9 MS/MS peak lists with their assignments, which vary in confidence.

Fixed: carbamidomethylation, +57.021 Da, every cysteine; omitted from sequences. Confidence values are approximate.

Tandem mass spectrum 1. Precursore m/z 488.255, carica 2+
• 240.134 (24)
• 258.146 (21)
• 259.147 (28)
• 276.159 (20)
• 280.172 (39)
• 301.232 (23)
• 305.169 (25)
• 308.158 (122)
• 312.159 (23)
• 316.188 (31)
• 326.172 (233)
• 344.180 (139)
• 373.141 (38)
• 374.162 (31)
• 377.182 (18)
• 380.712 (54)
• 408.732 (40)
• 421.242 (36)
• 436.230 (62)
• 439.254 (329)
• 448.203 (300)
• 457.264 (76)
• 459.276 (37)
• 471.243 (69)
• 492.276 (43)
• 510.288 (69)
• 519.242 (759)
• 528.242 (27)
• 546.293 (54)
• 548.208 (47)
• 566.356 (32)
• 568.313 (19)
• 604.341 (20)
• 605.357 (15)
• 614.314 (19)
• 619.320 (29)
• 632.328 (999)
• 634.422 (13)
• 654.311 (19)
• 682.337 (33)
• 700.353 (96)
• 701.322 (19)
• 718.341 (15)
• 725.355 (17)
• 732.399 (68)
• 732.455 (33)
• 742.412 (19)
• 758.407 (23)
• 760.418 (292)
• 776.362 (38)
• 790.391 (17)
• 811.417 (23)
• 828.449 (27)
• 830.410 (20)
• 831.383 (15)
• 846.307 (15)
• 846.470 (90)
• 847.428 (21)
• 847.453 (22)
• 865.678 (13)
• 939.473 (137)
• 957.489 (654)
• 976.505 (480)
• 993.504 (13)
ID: EK[+86.0368]LAGDEK
Assignment confidence: 0.65
Fragment assignments: 258.146 is y2-H2O, 276.159 is y2, 308.158 is y6-NH3++, 316.188 is a2, 326.172 is b2-H2O, 344.180 is b2, 374.162 is y3-NH3, 439.254 is b3-H2O, 448.203 is y4, 457.264 is b3, 510.288 is b4-H2O, 519.242 is y5, 614.314 is y6-H2O, 632.328 is y6, 682.337 is b6-H2O, 700.353 is b6, 828.449 is y7-H2O, 846.470 is y7

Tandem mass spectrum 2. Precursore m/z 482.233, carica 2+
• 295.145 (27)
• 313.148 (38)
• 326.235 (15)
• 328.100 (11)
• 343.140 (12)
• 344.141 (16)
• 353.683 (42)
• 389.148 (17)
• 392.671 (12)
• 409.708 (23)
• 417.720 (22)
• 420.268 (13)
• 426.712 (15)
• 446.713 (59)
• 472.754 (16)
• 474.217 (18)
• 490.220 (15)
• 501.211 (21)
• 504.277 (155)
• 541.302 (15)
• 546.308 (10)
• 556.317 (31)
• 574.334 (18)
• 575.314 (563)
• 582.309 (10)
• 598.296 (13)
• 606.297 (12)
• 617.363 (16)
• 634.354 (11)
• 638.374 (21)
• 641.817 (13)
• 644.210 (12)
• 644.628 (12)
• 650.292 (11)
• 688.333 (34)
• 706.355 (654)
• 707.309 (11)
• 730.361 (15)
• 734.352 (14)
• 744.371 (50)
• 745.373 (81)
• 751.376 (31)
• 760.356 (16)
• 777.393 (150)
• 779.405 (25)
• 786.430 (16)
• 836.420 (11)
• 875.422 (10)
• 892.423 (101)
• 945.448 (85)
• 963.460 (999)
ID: ADAMAK[+86.0368]DR
Assignment confidence: 0.90
Bonds covered: 5 of 7; Protein match: Moesin (Msn, P26041)
Fragment assignments: 353.683 is y5++, 389.148 is b4, 446.713 is y7++, 504.277 is y3, 575.314 is y4, 706.355 is y5, 777.393 is y6, 892.423 is y7, 963.460 is precursor

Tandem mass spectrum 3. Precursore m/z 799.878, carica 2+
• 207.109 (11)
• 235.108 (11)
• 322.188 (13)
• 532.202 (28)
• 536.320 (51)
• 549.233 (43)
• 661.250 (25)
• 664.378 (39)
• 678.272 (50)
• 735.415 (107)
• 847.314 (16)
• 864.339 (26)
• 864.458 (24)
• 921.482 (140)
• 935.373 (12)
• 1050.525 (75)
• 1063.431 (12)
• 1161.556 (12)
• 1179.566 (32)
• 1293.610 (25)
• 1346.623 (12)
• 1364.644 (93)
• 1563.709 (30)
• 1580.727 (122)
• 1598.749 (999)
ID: SFANEEGEAQK[+86.0368]FR
Assignment confidence: 0.90
Bonds covered: 10 of 12; Protein match: Antigen peptide transporter 1 (Tap1, P21958)
Fragment assignments: 235.108 is b2, 322.188 is y2, 532.202 is b5-NH3, 536.320 is y3, 549.233 is b5, 661.250 is b6-NH3, 664.378 is y4, 678.272 is b6, 735.415 is y5, 847.314 is b8-NH3, 864.339 is b8, 864.458 is y6, 921.482 is y7, 935.373 is b9, 1050.525 is y8, 1063.431 is b10, 1161.556 is y9-H2O, 1179.566 is y9, 1293.610 is y10, 1346.623 is y11-H2O, 1364.644 is y11, 1598.749 is precursor

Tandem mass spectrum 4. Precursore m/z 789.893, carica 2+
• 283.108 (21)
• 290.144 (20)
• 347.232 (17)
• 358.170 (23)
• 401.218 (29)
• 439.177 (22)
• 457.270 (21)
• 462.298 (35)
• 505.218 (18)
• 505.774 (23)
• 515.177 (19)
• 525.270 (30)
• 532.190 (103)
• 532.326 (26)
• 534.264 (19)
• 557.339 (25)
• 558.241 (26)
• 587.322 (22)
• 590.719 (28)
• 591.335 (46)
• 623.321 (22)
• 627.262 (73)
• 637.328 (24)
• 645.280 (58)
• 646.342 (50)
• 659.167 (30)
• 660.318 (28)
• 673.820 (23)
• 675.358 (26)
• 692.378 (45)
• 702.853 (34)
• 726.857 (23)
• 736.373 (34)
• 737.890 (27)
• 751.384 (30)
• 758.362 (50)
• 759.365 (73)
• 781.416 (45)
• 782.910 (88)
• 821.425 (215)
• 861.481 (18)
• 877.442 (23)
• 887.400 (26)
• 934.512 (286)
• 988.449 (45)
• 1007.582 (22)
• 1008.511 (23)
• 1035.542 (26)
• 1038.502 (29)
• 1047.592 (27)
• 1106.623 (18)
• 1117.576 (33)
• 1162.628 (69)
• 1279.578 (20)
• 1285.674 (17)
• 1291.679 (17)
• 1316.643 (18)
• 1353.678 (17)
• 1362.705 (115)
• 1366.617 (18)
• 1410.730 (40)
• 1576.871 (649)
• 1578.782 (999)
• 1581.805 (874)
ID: SEAEDILETEK[+86.0368]TK
Assignment confidence: 0.70
Other possibilities: SEAEDILETEKTK[+86.0368] [0.20]
Protein match: Plasminogen receptor (KT) (Plgrkt, Q9D3P8)
Fragment assignments under the best match: 457.270 is int(ILET), 462.298 is y3, 532.190 is b5, 591.335 is y4, 627.262 is b6-H2O, 637.328 is y10-H2O++, 645.280 is b6, 646.342 is y10++, 675.358 is y5-NH3, 692.378 is y5, 758.362 is b7, 821.425 is y6, 887.400 is b8, 934.512 is y7, 988.449 is b9, 1047.592 is y8, 1162.628 is y9, 1291.679 is y10, 1362.705 is y11, 1578.782 is precursor

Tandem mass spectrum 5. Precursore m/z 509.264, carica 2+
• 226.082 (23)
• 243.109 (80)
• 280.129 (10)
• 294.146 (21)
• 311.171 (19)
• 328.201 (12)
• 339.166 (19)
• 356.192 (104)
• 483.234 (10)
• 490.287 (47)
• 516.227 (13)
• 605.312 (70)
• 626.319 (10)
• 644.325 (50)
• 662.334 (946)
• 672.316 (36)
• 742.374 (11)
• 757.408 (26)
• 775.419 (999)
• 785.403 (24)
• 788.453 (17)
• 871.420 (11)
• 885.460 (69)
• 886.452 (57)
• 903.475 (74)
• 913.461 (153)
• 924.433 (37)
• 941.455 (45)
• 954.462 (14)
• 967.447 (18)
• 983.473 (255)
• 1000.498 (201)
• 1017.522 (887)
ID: NQIGDK[+86.0368]EK
Assignment confidence: 0.90
Bonds covered: 7 of 7; Protein match: Endoplasmic reticulum chaperone BiP (Hspa5, P20029)
Fragment assignments: 226.082 is b2-NH3, 243.109 is b2, 328.201 is a3, 339.166 is b3-NH3, 356.192 is b3, 490.287 is y3, 516.227 is int(GDK[+86.0368]E), 605.312 is y4, 644.325 is y5-H2O, 662.334 is y5, 742.374 is b6, 757.408 is y6-H2O, 775.419 is y6, 871.420 is b7, 885.460 is y7-H2O, 886.452 is y7-NH3, 903.475 is y7, 1017.522 is precursor

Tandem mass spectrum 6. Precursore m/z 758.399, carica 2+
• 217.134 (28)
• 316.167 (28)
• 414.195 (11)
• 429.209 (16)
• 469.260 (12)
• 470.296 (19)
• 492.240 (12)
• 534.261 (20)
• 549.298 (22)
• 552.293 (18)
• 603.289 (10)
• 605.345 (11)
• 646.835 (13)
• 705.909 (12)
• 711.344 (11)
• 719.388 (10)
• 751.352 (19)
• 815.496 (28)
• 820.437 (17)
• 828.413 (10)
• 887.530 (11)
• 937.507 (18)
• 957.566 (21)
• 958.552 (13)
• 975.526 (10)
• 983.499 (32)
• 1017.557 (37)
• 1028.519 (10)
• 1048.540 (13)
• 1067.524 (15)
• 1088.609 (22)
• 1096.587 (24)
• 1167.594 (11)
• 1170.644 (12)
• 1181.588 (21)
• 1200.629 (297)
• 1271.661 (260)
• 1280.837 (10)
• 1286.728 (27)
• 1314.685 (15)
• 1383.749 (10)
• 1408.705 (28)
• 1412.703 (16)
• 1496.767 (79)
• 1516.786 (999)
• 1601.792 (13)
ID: MIAPQKWIDAEK[+86.0368]
Assignment confidence: 0.30
Other possibilities: MIAPQK[+86.0368]WIDAEK [0.05]
Fragment assignments under the best match: 217.134 is a2, 316.167 is b3, 552.293 is y8++, 975.526 is y7, 1200.629 is y9, 1271.661 is y10

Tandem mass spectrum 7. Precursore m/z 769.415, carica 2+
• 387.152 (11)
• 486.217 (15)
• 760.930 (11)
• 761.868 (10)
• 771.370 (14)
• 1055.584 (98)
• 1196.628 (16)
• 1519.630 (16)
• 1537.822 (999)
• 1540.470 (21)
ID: DLIVHKEENLNK[+86.0368]
Assignment confidence: 0.15
Other possibilities: DLIVHK[+86.0368]EENLNK [0.15]
Fragment assignments under the best match: 1196.628 is y9, 1537.822 is precursor

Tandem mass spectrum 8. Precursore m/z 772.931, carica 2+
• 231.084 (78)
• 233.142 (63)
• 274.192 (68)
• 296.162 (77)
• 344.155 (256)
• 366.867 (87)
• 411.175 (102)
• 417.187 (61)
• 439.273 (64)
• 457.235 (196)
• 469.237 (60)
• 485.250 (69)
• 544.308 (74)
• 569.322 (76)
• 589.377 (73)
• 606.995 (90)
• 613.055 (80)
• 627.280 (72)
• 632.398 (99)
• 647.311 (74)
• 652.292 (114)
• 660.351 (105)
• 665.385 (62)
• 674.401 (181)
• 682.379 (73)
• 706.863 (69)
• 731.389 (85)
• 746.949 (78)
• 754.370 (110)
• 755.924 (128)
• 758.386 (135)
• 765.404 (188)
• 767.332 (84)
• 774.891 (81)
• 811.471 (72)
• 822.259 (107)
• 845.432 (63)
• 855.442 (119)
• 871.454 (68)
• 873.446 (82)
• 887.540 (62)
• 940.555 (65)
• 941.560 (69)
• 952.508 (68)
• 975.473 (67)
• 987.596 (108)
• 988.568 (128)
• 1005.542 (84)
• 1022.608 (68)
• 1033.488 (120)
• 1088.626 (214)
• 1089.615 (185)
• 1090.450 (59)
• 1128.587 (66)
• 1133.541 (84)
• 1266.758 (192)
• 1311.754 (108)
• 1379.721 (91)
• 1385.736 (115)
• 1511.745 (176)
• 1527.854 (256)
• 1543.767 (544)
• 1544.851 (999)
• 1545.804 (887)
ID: TNQLTEALEAIK[+86.0368]K
Assignment confidence: 0.30
Other possibilities: TNQLTEALEAIKK[+86.0368] [0.10]
Fragment assignments under the best match: 344.155 is b3, 457.235 is b4, 665.385 is y11++, 674.401 is y5, 871.454 is b8, 1088.626 is y9, 1311.754 is y11-H2O, 1544.851 is precursor

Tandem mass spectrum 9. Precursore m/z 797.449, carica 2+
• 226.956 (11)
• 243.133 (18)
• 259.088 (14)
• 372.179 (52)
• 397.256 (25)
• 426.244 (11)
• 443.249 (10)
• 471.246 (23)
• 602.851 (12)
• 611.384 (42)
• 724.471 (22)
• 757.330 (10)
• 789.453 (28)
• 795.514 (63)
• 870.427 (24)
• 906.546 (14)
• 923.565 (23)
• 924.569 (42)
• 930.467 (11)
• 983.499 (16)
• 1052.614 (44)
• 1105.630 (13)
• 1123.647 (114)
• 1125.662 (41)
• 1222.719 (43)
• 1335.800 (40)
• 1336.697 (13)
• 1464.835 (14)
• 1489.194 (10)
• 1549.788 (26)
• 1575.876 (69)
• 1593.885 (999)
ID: EELVAEQAIK[+86.0368]HLK
Assignment confidence: 0.85
Bonds covered: 10 of 12
Fragment assignments: 259.088 is b2, 372.179 is b3, 397.256 is y3, 443.249 is a4, 471.246 is b4, 602.851 is y10-H2O++, 611.384 is y4, 724.471 is y5, 795.514 is y6, 870.427 is b8, 906.546 is y7-NH3, 923.565 is y7, 983.499 is b9, 1052.614 is y8, 1105.630 is y9-H2O, 1123.647 is y9, 1222.719 is y10, 1335.800 is y11, 1464.835 is y12, 1593.885 is precursor

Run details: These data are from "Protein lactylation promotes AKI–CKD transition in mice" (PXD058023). Source organism: Mus musculus. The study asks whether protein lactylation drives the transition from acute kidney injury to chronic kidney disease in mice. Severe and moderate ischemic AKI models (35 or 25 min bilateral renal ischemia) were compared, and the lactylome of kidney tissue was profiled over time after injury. Proteolysis was carried out with trypsin. Instrument: timsTOF Pro. Processing: isotope clusters collapsed and converted to charge 1; other peaks left as measured.